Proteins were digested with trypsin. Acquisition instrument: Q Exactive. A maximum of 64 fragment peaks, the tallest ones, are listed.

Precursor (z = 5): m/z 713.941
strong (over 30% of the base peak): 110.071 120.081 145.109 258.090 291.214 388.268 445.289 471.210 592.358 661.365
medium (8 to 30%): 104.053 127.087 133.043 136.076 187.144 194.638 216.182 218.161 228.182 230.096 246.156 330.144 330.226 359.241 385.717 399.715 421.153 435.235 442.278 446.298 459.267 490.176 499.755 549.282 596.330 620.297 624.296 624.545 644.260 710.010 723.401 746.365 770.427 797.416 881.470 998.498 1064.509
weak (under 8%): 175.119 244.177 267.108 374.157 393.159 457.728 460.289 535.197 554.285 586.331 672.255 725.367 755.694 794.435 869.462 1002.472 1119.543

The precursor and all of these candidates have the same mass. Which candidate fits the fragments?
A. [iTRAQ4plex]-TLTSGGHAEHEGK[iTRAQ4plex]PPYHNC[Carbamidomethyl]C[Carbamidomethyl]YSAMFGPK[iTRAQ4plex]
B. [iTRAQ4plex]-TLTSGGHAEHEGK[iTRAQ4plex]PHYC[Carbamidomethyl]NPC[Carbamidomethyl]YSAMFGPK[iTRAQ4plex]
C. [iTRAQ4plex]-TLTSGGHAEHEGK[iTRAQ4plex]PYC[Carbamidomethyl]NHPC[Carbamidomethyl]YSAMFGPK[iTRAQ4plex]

C, which is [iTRAQ4plex]-TLTSGGHAEHEGK[iTRAQ4plex]PYC[Carbamidomethyl]NHPC[Carbamidomethyl]YSAMFGPK[iTRAQ4plex]. The number of matched b and y ions is 18 for A, 19 for B and 21 for C.

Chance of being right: 99%
Explained peaks: 104.053 (imm(M)); 110.071 (imm(H)); 120.081 (imm(F)); 133.043 (imm(C(cam))); 136.076 (imm(Y)); 145.109 (whole tag); 194.638 (y2++); 218.161 (a1); 230.096 (internal PC[Carbamidomethyl]-CO); 246.156 (b1); 258.090 (internal PC[Carbamidomethyl]); 267.108 (internal EH); 291.214 (y1); 330.226 (internal GK[iTRAQ4plex]); 359.241 (b2); 388.268 (y2); 399.715 (b7++); 421.153 (internal PYC[Carbamidomethyl]); 435.235 (b8++); 442.278 (b3-H2O); 445.289 (y3); 459.267 (internal EGK[iTRAQ4plex]); 460.289 (b3); 499.755 (b9++); 535.197 (internal PYC[Carbamidomethyl]N); 586.331 (b5-H2O); 592.358 (y4); 596.330 (internal HEGK[iTRAQ4plex]); 661.365 (b6); 672.255 (internal PYC[Carbamidomethyl]NH); 710.010 (b17+++); 723.401 (y5); 755.694 (b18+++); 794.435 (y6); 797.416 (b13++); 869.462 (b8); 881.470 (y7); 998.498 (b9); 1064.509 (b17++)